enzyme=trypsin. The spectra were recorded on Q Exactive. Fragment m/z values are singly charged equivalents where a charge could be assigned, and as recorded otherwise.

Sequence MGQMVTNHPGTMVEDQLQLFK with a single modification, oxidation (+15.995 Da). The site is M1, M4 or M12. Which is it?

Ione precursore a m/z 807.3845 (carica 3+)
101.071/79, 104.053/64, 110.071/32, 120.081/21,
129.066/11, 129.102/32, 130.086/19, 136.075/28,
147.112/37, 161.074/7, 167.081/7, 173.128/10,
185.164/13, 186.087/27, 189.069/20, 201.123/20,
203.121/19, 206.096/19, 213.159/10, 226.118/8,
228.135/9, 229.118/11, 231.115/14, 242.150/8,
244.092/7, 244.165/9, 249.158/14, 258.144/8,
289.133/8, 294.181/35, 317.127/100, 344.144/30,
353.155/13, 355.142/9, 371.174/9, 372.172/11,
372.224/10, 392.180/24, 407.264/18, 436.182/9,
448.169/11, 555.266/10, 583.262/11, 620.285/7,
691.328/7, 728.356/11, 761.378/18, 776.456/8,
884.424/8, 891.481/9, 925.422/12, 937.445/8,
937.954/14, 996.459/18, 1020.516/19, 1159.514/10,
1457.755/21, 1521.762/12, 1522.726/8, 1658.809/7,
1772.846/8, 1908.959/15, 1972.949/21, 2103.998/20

The site of modification is M12; the peptide is MGQMVTNHPGTM(ox)VEDQLQLFK. The site that agrees with y(13)^2 at 761.378, y(13) at 1521.762 and y(17) at 1972.949 is M12 and not M4. Take b(3) at 317.127, y(17) at 1972.949 and y(18) at 2103.998: this evidence fits M12 and not M1.

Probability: 0.99
Assigned peaks: y(1) 147.112 | y(2) 294.181 | y(3) 407.264 | y(6) 776.456 | y(7) 891.481 | y(8) 1020.516 | y(13) 1521.762 | y(13)^2 761.378 | y(14) 1658.809 | y(15) 1772.846 | y(16)^2 937.445 | y(17) 1972.949 | y(18) 2103.998 | b(2) 189.069 | b(3) 317.127 | b(4) 448.169 | y(1)-H2O 129.102 | y(1)-NH3 130.086 | y(13)-CH4SO 1457.755 | y(17)-CH4SO 1908.959 | a(2) 161.074 | a(3) 289.133 | int. VT-CO 173.128 | int. GQ 186.087 | int. VT 201.123 | int. MV-CO 203.121 | int. VE 229.118 | int. MV 231.115 | int. QL 242.150 | int. DQ 244.092 | int. VED 344.144 | int. TNH 353.155 | immonium Q 101.071 | immonium M 104.053 | immonium H 110.071 | immonium F 120.081 | y(16)^2 iso1 937.954